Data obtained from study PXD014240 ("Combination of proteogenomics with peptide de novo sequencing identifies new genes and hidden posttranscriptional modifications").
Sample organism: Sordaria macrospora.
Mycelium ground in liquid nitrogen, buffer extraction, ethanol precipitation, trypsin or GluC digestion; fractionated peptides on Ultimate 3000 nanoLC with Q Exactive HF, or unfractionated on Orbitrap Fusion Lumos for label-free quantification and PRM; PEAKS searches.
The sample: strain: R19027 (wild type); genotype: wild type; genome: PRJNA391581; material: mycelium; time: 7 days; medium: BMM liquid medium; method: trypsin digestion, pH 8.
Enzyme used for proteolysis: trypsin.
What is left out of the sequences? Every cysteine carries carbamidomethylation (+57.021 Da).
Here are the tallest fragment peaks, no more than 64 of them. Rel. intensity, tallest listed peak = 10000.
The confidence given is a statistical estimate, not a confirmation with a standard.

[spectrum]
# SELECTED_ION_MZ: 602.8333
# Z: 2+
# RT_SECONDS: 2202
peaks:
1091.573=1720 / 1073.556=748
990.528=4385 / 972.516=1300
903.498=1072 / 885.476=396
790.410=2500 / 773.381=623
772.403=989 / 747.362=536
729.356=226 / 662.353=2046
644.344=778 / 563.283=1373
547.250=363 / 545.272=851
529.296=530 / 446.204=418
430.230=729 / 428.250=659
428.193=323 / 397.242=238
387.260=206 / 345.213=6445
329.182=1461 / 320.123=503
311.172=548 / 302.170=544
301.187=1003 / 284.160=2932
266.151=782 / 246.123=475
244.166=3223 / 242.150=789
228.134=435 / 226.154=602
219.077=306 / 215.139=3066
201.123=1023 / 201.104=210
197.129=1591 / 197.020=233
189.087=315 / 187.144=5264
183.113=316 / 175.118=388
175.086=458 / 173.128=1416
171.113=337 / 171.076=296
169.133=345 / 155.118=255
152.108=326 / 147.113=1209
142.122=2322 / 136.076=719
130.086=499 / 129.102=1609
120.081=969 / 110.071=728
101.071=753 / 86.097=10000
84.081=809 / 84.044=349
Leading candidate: ITSLQVW[+31.9898]TPK [high]
Chemical formula: C55H89N13O17
Error: +1.7 ppm
Backbone bonds with an ion: 9 of 9
Organism: Sordaria macrospora
Observed mass: 1203.652 Da
Residues whose order the peaks leave open: none
Assigned peaks:
ion	m/z
immonium L/I	86.097
y3	345.213
a2	187.144
y8	990.528
y2	244.166
b2	215.139
b3-H2O	284.160
y6	790.410
y5	662.353
y9	1091.573
y1-H2O	129.102
b2-H2O	197.129
internal SLQ	329.182
internal SL-CO	173.128
y4	563.283
y8-H2O	972.516
y1	147.113
y7	903.498
internal SL	201.123
y6-H2O	772.403
y4-H2O	545.272
immonium K-NH3	84.081
internal LQ	242.150
y5-H2O	644.344
immonium Q	101.071
y9-H2O	1073.556
internal TSLQ	430.230
internal SLQV	428.250
y6-NH3	773.381
y2-H2O	226.154
internal SLQ-H2O	311.172
b3	302.170
internal W[+31.9898]T	320.123
y1-NH3	130.086
internal QV	228.134
internal QVW[+31.9898]	446.204
y7-H2O	885.476
internal QVW[+31.9898]T	547.250
immonium Q-NH3	84.044
internal SL-H2O	183.113
internal TS	189.087
internal TS-H2O	171.076
b4-H2O	397.242